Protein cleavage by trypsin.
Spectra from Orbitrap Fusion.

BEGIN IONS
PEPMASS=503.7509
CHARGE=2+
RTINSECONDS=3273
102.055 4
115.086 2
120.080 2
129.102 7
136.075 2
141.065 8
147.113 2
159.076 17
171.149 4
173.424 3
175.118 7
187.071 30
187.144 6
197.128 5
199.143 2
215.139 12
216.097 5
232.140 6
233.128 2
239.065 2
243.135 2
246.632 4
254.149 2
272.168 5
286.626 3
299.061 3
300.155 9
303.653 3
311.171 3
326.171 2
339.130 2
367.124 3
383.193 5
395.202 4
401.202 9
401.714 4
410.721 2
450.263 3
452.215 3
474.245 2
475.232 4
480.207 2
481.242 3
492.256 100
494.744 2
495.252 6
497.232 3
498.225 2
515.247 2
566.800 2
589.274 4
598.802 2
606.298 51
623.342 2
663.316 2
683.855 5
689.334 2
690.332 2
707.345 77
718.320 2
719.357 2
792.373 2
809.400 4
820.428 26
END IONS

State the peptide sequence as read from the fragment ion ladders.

With m/z 503.7509 and charge 2+, the precursor has a neutral mass of 1005.487 Da.

y-ion ladder, read starting at the C-terminus, from H2O plus a proton (19.018):
y1 175.118: +156.100 = R
y2 232.140: +57.022 = G
y3 395.202: +163.062 = Y
y4 492.256: +97.054 = P
y5 606.298: +114.042 = N
y6 707.345: +101.047 = T
y7 820.428: +113.083 = L/I
What is left from the last y ion to MH+: 186.07 = a gap (could be W, or A + D, or E + G, in either order)

Reading from the N-terminal end, the b series starts at a proton (1.007):
b 187.071: +186.064 = a gap (could be W, or A + D, or E + G, in either order)
b 300.155: +113.084 = L/I
b 401.202: +101.047 = T
b 515.247: +114.045 = N

What the steps support is {186.064}LTNPYGR; they leave the rest open. L is written for L/I.

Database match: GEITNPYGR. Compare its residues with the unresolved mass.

GE weighs 186.064, for the gap of 186.064.
Its calculated mass is 1005.488 Da, and the precursor gives 1005.487.

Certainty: 0.99
Annotation: 492.26 [y_4+], 707.35 [y_6+], 606.30 [y_5+], 187.07 [b_2+], 820.43 [y_7+], 159.08 [a_2+], 215.14 [int. IT], 300.16 [b_3+], 401.20 [b_4+], 175.12 [y_1+], 187.14 [int. IT-CO], 232.14 [y_2+], 197.13 [int. IT-H2O], 383.19 [b_4-H2O+], 216.10 [int. TN], 395.20 [y_3+], 246.63 [y_4++], 401.71 [y_7-H2O++], 102.06 [Imm-E], 589.27 [y_5-NH3+], 303.65 [y_5++], 497.23 [b_5-H2O+], 474.25 [y_4-H2O+], 494.74 [parent-H2O++], 136.08 [Imm-Y], 515.25 [b_5+], 689.33 [y_6-H2O+], 410.72 [y_7++], 243.14 [int. EI]